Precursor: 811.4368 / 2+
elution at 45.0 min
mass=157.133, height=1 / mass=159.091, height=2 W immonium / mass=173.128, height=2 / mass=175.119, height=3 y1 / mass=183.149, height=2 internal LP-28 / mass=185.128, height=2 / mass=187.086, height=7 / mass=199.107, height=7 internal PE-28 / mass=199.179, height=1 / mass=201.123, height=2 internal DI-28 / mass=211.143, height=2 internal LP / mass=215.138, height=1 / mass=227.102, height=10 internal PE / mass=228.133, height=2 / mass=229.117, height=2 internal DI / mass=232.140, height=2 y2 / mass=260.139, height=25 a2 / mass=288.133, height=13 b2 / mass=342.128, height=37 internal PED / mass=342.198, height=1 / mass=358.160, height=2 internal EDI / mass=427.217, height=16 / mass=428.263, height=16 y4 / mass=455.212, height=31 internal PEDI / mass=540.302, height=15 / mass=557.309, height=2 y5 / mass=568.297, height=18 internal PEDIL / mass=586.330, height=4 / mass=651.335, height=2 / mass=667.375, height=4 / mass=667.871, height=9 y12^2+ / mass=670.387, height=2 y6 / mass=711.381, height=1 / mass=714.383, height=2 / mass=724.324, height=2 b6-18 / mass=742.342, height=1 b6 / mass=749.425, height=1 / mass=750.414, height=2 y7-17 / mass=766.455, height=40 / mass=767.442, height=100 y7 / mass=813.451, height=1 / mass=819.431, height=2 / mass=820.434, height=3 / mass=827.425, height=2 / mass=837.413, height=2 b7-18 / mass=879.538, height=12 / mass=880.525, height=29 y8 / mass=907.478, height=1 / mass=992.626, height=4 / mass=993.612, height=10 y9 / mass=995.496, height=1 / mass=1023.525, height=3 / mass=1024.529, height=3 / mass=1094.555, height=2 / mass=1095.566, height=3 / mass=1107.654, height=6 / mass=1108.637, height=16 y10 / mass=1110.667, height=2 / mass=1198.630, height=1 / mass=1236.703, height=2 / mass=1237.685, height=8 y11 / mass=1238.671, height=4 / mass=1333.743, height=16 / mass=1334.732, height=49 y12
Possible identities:
  TWPEDILPLQ[+0.9840]PVGR, probability 99%
Formula: C75H116N18O22 | Theoretical neutral mass: 1620.8512 Da | Intensity explained: 70% | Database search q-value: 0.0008 | Neutral mass: 1620.859 Da | Stretches of unproven order: T1-W2, P11-V12

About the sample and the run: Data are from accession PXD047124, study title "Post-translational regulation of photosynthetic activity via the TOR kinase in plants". The sample under study is from Nicotiana benthamiana. Sample details: material: leaf; treatment: vehicle (DMSO). Proteolytic enzyme: trypsin. The fragmentation method was HCD, and the measurements were made on Q Exactive.